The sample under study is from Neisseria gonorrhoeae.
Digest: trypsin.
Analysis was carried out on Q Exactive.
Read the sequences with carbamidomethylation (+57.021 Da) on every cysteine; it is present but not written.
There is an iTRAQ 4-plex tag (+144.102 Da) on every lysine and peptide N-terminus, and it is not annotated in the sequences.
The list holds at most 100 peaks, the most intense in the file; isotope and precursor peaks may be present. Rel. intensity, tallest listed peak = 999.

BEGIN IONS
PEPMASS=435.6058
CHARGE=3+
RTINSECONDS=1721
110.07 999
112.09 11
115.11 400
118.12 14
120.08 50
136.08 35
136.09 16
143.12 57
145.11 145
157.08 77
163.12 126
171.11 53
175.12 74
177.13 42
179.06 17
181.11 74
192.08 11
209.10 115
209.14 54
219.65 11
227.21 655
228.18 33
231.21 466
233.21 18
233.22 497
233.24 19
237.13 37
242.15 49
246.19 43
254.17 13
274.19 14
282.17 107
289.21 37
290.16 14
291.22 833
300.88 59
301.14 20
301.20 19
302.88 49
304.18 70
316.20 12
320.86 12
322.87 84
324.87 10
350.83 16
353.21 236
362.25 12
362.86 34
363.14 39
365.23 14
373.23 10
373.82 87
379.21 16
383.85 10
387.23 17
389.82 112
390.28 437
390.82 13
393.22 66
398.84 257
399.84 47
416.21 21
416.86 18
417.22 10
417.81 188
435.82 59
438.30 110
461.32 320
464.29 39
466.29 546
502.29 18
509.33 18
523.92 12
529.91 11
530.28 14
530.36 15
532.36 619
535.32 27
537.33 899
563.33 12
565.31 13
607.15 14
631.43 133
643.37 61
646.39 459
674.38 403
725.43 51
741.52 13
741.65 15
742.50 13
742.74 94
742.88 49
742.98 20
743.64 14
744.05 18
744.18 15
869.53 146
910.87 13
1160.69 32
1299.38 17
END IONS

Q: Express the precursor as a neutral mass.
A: With 1.00728 as the proton mass, (m/z − 1.00728) × 3 = 1303.796 Da.

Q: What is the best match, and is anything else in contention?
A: HALAHVAAVK - 0.99

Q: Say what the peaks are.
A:
y1	291.22
y2	390.28
y3	461.32
y4	532.36
y5	631.43
b1	282.17
b2	353.21
b3	466.29
b4	537.33
b5	674.38
b6^2+	387.23
y1-NH3	274.19
a1	254.17
a3	438.30
a4	509.33
a5	646.39
internal VA-CO	143.12
internal VA	171.11
internal AH-CO	181.11
internal AH	209.10
internal HV-CO	209.14
internal HV	237.13
internal VAA	242.15
internal AHVA	379.21
internal ALAH	393.22
imm. H	110.07
cleaved tag	145.11
reporter ion	115.11

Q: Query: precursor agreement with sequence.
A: From the calculated m/z, 435.6062, an error of -1.0 ppm follows.

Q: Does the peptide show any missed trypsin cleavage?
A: No site was missed.

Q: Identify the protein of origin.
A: Oxidoreductase (ESCNG_280016, A0AB74EQ77), residues 620 to 629 (not unique: other genes encoding it, 2).

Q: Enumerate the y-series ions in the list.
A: y1, y2, y3, y4 and y5.